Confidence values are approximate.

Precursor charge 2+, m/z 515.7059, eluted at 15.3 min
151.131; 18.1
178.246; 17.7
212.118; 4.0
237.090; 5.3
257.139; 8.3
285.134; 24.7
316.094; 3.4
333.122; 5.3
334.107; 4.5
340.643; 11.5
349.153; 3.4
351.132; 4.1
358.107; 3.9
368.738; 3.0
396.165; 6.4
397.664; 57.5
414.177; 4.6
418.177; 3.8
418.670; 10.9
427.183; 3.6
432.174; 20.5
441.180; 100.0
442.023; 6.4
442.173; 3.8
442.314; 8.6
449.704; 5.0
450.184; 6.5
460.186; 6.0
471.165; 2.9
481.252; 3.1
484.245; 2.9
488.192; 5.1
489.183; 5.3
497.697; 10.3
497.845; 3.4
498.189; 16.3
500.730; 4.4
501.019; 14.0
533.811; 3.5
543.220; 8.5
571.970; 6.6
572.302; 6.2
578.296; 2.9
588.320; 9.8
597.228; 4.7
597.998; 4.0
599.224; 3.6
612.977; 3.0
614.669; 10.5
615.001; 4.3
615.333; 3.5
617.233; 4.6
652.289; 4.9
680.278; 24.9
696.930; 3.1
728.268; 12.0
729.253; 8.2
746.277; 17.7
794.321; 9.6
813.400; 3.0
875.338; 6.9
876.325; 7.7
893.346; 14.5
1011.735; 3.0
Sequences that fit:
- HFEEHNSM, probability 0.99
Formula: C43H59N13O15S
Calculated monoisotopic mass: 1029.3974 Da
Matched intensity: 61%
Cleavages seen: 7 of 7
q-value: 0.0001
Source protein: Nucleolar and spindle-associated protein 1 (NUSAP1, Q9BXS6)
Protein positions: 209-216
Measured neutral mass: 1029.397 Da
Stretches of unproven order: none
Interpreted peaks:
* 237.090 = y2
* 257.139 = a2
* 285.134 = b2
* 333.122 = y3-H2O
* 334.107 = y3-NH3
* 340.643 = b5²⁺
* 351.132 = y3
* 396.165 = b3-H2O
* 397.664 = b6²⁺
* 414.177 = b3
* 432.174 = b7-H2O²⁺
* 441.180 = b7²⁺
* 471.165 = y4-NH3
* 488.192 = y4
* 543.220 = b4
* 599.224 = y5-H2O
* 617.233 = y5
* 680.278 = b5
* 728.268 = y6-H2O
* 729.253 = y6-NH3
* 746.277 = y6
* 794.321 = b6
* 875.338 = y7-H2O
* 876.325 = y7-NH3
* 893.346 = y7

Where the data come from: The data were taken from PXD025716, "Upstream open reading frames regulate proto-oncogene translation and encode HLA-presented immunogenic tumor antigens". Origin (species): Homo sapiens. Sample details: material: CD34-enriched hematopoietic progenitor cells from mobilized blood; clinical group: benign (no hematological malignancy); extract: HLA class I peptides (W6/32 immunoaffinity); method: nano-LC-MS/MS, Orbitrap Fusion Lumos, CID, positive. Undigested sample; no protease applied. The technique used to fragment the peptides was CID.